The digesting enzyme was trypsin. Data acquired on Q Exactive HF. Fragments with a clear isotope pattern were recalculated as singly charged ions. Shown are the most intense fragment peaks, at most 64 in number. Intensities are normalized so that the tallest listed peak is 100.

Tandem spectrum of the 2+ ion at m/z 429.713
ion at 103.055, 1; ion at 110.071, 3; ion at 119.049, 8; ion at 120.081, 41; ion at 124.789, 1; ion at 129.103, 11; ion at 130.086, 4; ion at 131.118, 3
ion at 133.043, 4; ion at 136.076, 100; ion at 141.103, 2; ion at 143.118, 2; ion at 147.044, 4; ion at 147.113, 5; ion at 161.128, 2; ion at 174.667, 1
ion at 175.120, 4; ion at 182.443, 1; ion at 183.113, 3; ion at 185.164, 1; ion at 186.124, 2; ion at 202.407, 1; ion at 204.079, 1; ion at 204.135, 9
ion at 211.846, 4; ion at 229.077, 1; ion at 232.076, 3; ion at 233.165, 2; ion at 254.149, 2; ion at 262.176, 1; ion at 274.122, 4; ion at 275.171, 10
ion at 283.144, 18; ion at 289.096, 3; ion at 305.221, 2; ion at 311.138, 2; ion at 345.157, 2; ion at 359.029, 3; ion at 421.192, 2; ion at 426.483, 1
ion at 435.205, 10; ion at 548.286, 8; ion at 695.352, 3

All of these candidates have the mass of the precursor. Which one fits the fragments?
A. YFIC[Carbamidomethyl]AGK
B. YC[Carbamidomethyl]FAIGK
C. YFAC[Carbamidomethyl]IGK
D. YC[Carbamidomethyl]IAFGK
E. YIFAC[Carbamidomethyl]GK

Chosen: A (YFIC[Carbamidomethyl]AGK).

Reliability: 99%
Peak identities: 147.113 y1 +K; 204.135 y2 +G; 275.171 y3 +A; 435.205 y4 +C[Carbamidomethyl]; 548.286 y5 +I; 695.352 y6 +F; 311.138 b2 +YF; 129.103 y1-H2O; 130.086 y1-NH3; 186.124 y2-H2O; 283.144 a2; 421.192 parent-NH3++; 204.079 int C[Carbamidomethyl]A-CO; 232.076 int C[Carbamidomethyl]A; 274.122 int IC[Carbamidomethyl]; 289.096 int C[Carbamidomethyl]AG; 345.157 int IC[Carbamidomethyl]A; 120.081 Imm-F; 133.043 Imm-C(cam); 136.076 Imm-Y